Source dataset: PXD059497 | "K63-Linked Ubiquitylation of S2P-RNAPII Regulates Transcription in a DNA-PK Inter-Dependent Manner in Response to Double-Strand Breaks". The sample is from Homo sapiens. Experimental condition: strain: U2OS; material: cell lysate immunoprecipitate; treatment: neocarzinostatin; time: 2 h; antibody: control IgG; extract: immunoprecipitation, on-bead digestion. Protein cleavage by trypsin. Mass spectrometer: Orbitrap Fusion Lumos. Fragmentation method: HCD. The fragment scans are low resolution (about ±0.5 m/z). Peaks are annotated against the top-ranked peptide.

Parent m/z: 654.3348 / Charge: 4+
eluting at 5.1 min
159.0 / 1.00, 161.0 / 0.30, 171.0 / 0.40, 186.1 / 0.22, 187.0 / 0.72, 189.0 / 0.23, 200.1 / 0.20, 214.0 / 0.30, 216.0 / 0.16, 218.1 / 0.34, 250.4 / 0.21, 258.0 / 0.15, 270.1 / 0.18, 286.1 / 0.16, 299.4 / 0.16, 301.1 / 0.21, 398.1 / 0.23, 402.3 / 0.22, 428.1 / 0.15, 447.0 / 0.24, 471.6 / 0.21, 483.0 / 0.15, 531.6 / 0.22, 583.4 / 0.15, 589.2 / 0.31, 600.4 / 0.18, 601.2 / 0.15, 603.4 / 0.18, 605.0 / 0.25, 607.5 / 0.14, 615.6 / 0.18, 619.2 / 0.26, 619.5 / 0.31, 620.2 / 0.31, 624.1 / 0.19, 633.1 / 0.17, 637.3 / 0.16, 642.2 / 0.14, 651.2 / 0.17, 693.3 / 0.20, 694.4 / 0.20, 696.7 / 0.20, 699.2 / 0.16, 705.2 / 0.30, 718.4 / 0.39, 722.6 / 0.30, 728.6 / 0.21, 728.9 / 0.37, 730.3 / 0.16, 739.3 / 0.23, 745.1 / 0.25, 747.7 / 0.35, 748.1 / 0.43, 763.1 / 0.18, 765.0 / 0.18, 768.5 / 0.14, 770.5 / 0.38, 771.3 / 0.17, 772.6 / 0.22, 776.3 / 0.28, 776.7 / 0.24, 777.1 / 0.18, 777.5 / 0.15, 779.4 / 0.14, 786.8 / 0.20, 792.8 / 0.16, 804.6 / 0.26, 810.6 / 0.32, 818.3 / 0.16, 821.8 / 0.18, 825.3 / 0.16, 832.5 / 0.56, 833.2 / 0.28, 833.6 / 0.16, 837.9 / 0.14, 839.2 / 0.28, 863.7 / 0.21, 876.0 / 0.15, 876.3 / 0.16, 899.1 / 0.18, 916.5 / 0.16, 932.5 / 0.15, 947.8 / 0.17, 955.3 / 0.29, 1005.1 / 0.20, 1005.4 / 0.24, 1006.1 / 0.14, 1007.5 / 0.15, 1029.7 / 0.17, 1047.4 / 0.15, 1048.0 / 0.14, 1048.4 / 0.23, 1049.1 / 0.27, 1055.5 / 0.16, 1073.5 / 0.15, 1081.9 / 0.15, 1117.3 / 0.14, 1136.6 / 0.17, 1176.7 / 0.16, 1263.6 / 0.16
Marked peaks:
159.0	a2+
187.0	b2+
832.5	y9+
718.4	y8+
747.7	y23+++ or b23+++
218.1	y2+
810.6	y16++ or y25+++
619.5	y7+
705.2	b8+
1048.4	y21++
1005.1	y20++
200.1	y2-H2O+
270.1	b3-H2O+
1263.6	y13+
1176.7	y12+
1047.4	y11+
Top candidate: VSTSGSSVDSSKKTSESKNVGSTGVAK (confident)
Modifications: none | Explained intensity: 25% | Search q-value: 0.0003 | Protein: Mediator of RNA polymerase II transcription subunit 1 (MED1, Q15648) | Location: 1365-1391 | Stretches of unproven order: V1-S2, T3-S6, D9-T14, S17-K18, G21-V25, A26-K27